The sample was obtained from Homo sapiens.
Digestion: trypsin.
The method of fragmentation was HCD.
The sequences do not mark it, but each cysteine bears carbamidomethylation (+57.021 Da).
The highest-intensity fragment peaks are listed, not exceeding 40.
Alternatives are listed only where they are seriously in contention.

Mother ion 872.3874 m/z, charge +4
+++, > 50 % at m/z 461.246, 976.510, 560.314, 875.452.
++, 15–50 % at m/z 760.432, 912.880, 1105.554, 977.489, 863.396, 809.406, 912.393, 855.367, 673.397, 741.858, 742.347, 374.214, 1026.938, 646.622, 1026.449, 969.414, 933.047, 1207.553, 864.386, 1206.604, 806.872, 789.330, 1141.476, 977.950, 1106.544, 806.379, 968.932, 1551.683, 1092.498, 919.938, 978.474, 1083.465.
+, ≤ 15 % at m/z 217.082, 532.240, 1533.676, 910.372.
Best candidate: SRPPSFHPHAGGGS[+79.9663]QENLDNDTETDSLVSAQR - 90%; or SRPPS[+79.9663]FHPHAGGGSQENLDNDTETDSLVSAQR - 5%
Elemental formula: C140H217N46O57P
Explained intensity: 65%
Cleavages seen: 15 of 31
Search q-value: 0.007
Precursor neutral mass: 3485.520 Da
Specificity: one end was not made by the enzyme
Annotation for the leading candidate:
  461.246 y4+
  976.510 y9+
  560.314 y5+
  875.452 y8+
  760.432 y7+
  1105.554 y10+
  863.396 b17-H3PO4++
  809.406 b7+
  912.393 b17++
  855.367 b16++
  673.397 y6+
  741.858 b15-H3PO4++
  374.214 y3+
  1026.449 b19++
  1206.604 y11+
  806.379 b16-H3PO4++
  968.932 b18++
  919.938 b18-H3PO4++
  1083.465 b20++
  217.082 DT internal
  1533.676 y14-NH3+